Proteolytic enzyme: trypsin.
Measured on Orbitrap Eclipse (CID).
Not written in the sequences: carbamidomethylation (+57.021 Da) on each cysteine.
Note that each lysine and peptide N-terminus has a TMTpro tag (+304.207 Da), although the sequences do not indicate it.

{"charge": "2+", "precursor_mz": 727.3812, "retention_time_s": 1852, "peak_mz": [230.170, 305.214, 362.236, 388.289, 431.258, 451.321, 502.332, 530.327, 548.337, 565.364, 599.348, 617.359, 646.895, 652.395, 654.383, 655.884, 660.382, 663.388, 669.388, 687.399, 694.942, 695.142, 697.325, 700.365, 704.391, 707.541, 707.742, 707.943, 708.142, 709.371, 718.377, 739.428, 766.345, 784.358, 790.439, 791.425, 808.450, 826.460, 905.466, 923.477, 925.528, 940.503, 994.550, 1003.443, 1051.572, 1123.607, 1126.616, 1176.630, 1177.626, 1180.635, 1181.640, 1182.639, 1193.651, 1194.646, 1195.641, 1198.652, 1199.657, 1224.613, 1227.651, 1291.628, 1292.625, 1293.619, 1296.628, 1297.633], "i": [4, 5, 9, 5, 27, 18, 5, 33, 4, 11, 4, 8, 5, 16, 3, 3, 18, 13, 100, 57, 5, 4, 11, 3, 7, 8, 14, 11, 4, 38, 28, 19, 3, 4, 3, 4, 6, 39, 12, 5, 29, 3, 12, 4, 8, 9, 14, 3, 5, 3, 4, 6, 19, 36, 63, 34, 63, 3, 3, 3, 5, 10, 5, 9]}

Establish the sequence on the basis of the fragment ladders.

From precursor m/z 727.3812 and charge 2+, the neutral mass comes to 1452.748 Da.

The y ions, taken from the C-terminus, build up from water plus a proton (19.018):
y1 451.321: +432.303 = K(+304.21)
y2 565.364: +114.043 = N
y3 652.395: +87.031 = S
y4 739.428: +87.033 = S
y5 826.460: +87.032 = S
y6 925.528: +99.068 = V
What is left from the last y ion to MH+: 528.23 = a gap (residues unknown)

b ions, from the N-terminus, starting at a proton (1.007):
b1 362.236: +361.229 = G with the terminal +304.21
b 1003.443: +641.207 = a gap (residues unknown)
From the last b ion up to MH+ less water: 432.30 = K(+304.21)

From b 362.236, y 925.528 and the neutral mass: 167.00 = S(+79.97)

The peptide GS[Phospho]VSSSNK is the match, with a theoretical mass of 1452.747 Da.

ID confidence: 0.99
Fragment annotation: 305.21 [tag ion] | 362.24 [b1+] | 431.26 [b2-H3PO4+] | 451.32 [y1+] | 530.33 [b3-H3PO4+] | 548.34 [y2-NH3+] | 565.36 [y2+] | 617.36 [b4-H3PO4+] | 652.40 [y3+] | 697.33 [b4-H2O+] | 704.39 [b5-H3PO4+] | 718.38 [prec-H2O++] | 739.43 [y4+] | 784.36 [b5-H2O+] | 791.43 [b6-H3PO4+] | 808.45 [y5-H2O+] | 826.46 [y5+] | 905.47 [b7-H3PO4+] | 925.53 [y6+] | 994.55 [y7-H3PO4+] | 1003.44 [b7+]